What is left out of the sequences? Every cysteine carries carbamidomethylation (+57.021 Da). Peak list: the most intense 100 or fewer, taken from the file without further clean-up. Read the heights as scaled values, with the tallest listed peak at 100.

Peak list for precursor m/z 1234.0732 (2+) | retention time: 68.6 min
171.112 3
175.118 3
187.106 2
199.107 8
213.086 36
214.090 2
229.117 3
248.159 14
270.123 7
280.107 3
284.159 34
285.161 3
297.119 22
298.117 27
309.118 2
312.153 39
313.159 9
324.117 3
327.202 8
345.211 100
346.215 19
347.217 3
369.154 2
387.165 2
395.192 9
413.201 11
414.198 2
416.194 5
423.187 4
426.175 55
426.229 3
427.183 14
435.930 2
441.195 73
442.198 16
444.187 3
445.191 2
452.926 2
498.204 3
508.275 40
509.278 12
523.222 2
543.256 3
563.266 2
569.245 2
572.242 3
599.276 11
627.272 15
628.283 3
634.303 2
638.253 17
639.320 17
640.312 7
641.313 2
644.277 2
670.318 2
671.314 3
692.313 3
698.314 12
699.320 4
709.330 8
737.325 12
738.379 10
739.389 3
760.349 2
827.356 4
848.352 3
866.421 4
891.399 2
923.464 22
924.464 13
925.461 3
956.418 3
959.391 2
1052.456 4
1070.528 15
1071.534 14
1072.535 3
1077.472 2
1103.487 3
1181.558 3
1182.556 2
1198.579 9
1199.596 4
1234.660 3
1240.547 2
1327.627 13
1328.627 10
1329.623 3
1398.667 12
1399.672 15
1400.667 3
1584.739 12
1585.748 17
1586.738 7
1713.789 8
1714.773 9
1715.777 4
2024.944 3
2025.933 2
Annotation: y3 (345.211), int PDVE (441.195), b3-NH3 (426.175), y4 (508.275), int PDV (312.153), int PD (213.086), b2-NH3 (298.117), y9 (923.464), y3 isotope (346.215), y5 (639.320), b5-NH3 (638.253), y14 isotope (1585.748), int PDVE isotope (442.198), y10 (1070.528), y13 isotope (1399.672), int PDVEW (627.272), y2 (248.159), y10 isotope (1071.534), y9 isotope (924.464), y12 (1327.627), y13 (1398.667), b6-NH3 (737.325), y14 (1584.739), int PDVEWA (698.314), y4 isotope (509.278), y12 isotope (1328.627), y6 (738.379), int PDV isotope (313.159), y11 (1198.579), y3-H2O (327.202), y15 (1713.789), int PT (199.107), y14 2nd isotope (1586.738), b8-NH3 (1052.456), int PDVEWA isotope (699.320), y11-NH3 (1181.558), y13 2nd isotope (1400.667), y9 2nd isotope (925.461), int AV (171.112), int VE (229.117), y3 2nd isotope (347.217), y12 2nd isotope (1329.623), y10 2nd isotope (1072.535), y18 (2024.944), y11-NH3 isotope (1182.556), int PD isotope (214.090), b4-NH3 (523.222), int EWA (387.165), y18 isotope (2025.933), int EWA-H2O (369.154)
Match: QWQPDVEWAEQFGGAVMYPTK
Chance of being right: 99%
Modifications: none
Precursor error: +0.2 ppm
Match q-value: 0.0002
Observed mass: 2466.132 Da
Order not fixed by the main ion series: Q1-Q3, P4-V6, G13-A15, T20-K21

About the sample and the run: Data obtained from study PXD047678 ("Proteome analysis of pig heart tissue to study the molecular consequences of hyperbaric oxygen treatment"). Sampled organism(s): Sus scrofa domesticus. Sample details: material: heart tissue (left ventricle); treatment: control (normobaric ventilation); extract: Triton X-100 insoluble pellet (myofilaments). The proteins were cleaved with trypsin. Mass spectrometer: Q Exactive. Fragmentation method: HCD.